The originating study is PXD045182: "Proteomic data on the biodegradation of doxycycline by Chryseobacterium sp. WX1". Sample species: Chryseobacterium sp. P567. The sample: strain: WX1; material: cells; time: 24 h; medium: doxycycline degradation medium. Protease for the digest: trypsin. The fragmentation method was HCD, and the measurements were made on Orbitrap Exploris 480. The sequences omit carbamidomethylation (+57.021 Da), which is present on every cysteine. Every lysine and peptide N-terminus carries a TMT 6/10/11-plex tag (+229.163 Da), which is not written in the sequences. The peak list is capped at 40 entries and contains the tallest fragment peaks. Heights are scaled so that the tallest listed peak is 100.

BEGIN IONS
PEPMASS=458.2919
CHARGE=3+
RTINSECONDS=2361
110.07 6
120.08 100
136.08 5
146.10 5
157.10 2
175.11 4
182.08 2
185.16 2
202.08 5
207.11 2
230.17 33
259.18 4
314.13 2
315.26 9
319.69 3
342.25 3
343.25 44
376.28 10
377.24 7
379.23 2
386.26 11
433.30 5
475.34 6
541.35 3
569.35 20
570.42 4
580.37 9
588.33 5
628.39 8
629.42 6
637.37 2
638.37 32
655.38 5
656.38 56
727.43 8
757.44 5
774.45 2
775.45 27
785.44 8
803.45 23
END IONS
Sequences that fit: no peptide assigned
Measured neutral mass: 1371.854 Da